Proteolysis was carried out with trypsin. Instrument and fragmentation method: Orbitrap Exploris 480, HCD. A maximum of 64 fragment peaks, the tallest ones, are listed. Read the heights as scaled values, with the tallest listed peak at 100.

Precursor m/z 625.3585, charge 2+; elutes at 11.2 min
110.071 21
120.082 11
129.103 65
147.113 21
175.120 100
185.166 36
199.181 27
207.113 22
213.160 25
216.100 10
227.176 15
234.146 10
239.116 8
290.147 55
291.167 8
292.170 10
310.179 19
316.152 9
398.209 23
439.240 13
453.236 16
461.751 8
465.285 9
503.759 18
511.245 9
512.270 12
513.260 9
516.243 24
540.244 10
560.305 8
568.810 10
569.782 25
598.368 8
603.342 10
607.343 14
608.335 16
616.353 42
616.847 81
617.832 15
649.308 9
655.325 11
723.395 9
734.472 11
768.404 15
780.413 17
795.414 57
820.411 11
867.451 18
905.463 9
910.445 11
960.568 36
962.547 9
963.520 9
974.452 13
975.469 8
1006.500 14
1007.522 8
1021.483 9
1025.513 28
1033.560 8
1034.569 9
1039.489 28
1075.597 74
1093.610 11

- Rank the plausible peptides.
  LLTHIRPEDR
Estimated confidence: high

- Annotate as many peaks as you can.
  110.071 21 H immonium
120.082 11 ?
129.103 65 ?
147.113 21 ?
175.120 100 y1
185.166 36 ?
199.181 27 a2
207.113 22 ?
213.160 25 ?
216.100 10 ?
227.176 15 b2
234.146 10 ?
239.116 8 TH internal
290.147 55 y2
291.167 8 ?
292.170 10 ?
310.179 19 ?
316.152 9 ?
398.209 23 ?
439.240 13 ?
453.236 16 y7-NH3++
461.751 8 y7++
465.285 9 b4
503.759 18 y8-NH3++
511.245 9 ?
512.270 12 y8++
513.260 9 ?
516.243 24 y4
540.244 10 ?
560.305 8 y9-NH3++
568.810 10 y9++
569.782 25 ?
598.368 8 ?
603.342 10 ?
607.343 14 ?
608.335 16 ?
616.353 42 precursor-H2O++
616.847 81 precursor-NH3++
617.832 15 ?
649.308 9 ?
655.325 11 y5-NH3
723.395 9 ?
734.472 11 b6
768.404 15 y6-NH3
780.413 17 ?
795.414 57 ?
820.411 11 ?
867.451 18 ?
905.463 9 y7-NH3
910.445 11 ?
960.568 36 b8
962.547 9 ?
963.520 9 ?
974.452 13 ?
975.469 8 ?
1006.500 14 y8-NH3
1007.522 8 ?
1021.483 9 ?
1025.513 28 ?
1033.560 8 ?
1034.569 9 ?
1039.489 28 ?
1075.597 74 b9
1093.610 11 ?
Likely also present: LLSASGPTGGHVR [z=2] - y7 at 723.395, y8 at 780.413, y9 at 867.451, y11 at 1025.513